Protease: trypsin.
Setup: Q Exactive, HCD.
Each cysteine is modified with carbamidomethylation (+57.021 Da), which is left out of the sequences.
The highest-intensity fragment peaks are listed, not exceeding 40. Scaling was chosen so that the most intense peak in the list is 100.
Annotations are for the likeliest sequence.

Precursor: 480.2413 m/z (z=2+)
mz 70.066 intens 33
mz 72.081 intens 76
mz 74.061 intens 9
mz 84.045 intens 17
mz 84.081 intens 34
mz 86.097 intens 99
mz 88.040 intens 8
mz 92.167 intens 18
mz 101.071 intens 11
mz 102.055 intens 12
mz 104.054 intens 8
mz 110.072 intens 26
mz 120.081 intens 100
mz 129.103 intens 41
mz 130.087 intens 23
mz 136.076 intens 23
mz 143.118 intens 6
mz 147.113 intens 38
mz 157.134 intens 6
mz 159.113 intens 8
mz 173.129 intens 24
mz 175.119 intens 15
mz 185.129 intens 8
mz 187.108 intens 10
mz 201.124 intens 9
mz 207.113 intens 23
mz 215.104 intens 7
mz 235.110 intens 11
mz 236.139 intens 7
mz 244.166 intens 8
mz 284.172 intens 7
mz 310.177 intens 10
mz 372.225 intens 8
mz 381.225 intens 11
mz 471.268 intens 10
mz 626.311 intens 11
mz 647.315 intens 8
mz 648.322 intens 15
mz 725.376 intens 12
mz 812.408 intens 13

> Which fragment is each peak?
ion	m/z
immonium F	120.081
immonium V	72.081
y1-H2O	129.103
y1	147.113
immonium K-NH3	84.081
immonium P	70.066
immonium H	110.072
a2	207.113
y1-NH3	130.087
y7	812.408
y6	725.376
y5	626.311
b2	235.110
y3	381.225
int(SV)	187.108
immonium M	104.054
int(SV-CO)	159.113
y2	284.172

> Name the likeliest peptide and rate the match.
FSVNMPHK
Confidence: high, 99%

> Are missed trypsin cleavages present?
Missed cleavages: none.

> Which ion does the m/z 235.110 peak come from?
m/z 235.110 is assigned as b2, that is, the first 2 residues (FS), charge 1+.